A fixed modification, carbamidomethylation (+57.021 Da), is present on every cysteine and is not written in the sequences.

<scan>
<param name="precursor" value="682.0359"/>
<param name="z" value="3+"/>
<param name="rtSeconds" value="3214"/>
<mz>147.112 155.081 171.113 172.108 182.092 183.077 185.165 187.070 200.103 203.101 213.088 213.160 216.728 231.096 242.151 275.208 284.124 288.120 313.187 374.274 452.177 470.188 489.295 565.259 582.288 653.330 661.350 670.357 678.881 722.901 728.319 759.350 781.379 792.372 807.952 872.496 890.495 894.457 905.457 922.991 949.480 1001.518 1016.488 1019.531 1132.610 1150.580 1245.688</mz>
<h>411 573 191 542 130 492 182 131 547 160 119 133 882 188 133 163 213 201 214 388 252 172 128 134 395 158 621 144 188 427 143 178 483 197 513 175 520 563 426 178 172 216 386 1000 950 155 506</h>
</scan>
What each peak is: 147.112 (y1 +K), 275.208 (y2 +K), 374.274 (y3 +V), 489.295 (y4 +D), 661.350 (y6 +GD), 890.495 (y8 +TK), 1019.531 (y9 +E), 1132.610 (y10 +I), 1245.688 (y11 +L), 722.901 (y13(2+) +AQ), 807.952 (y15(2+) +GL), 922.991 (y17(2+) +TE), 200.103 (b2 +QA), 949.480 (b18(2+)), 872.496 (y8-H2O), 1001.518 (y9-H2O), 678.881 (y12-NH3(2+)), 182.092 (b2-H2O), 183.077 (b2-NH3), 284.124 (b3-NH3), 470.188 (b5-NH3), 582.288 (b6-H2O), 653.330 (b7-H2O), 781.379 (b8-H2O), 894.457 (b9-H2O), 172.108 (a2), 171.113 (int GL), 187.070 (int EG), 203.101 (int TE-CO), 213.088 (int TE-H2O), 231.096 (int TE), 288.120 (int TEG), 313.187 (int LAQ)
Leading candidate: QATEGLAQLIETKGDDVKK (very strong)
PTMs: none
Calculated monoisotopic mass: 2043.0848 Da
Intensity explained: 75%
From protein: Phosphoglucomutase (IGS65_002860, A0AAX1K4R5)
Neutral mass: 2043.086 Da
Residues whose order the peaks leave open: Q1-A2, T3-E4, G5-L6, A7-Q8, T12-K13, G14-D15

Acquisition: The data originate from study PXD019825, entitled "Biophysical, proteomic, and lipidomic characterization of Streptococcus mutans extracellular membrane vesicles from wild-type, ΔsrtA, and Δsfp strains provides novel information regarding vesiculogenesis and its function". Source species: Streptococcus mutans serotype C. The sample: material: cytoplasmic membrane; medium: Terleckyj defined medium; genotype: srtA deletion. Proteins were subjected to digestion with trypsin. Measurements were performed with Q Exactive HF as the instrument.